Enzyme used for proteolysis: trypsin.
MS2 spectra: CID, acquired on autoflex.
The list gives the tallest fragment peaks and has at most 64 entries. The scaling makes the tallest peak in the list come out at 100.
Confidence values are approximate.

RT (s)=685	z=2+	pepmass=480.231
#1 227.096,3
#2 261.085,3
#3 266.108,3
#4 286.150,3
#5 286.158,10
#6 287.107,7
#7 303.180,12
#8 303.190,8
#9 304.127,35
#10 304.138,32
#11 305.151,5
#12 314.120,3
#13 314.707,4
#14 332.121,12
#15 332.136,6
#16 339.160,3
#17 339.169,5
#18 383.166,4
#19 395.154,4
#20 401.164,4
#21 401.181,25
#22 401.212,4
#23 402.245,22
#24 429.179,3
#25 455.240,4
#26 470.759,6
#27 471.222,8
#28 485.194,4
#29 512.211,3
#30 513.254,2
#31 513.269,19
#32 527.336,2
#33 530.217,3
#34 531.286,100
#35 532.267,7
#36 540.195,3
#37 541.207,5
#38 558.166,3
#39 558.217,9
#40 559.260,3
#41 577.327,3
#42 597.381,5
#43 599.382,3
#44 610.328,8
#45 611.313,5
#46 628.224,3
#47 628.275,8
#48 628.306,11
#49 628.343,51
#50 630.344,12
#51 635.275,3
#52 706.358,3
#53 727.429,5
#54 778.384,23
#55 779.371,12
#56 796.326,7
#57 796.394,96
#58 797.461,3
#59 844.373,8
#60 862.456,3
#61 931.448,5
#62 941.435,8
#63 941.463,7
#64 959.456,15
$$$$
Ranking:
#1 YD(-h2o)APEVQR: 90%
Theoretical neutral mass: 958.4508 Da | Observed mass: 958.447 Da | Order not fixed by the main ion series: Q7-R8
Peak identities: [(303.18, "y2"), (402.25, "y3"), (531.29, "y4"), (628.34, "y5"), (796.39, "y7"), (261.09, "b2"), (332.12, "b3"), (429.18, "b4"), (558.22, "b5"), (286.15, "y2-NH3"), (513.27, "y4-H2O"), (610.33, "y5-H2O"), (611.31, "y5-NH3"), (778.38, "y7-H2O"), (779.37, "y7-NH3"), (304.13, "a3"), (401.18, "a4"), (471.22, "parent-H2O^2"), (959.46, "parent"), (395.15, "internal-D(-h2o)APE")]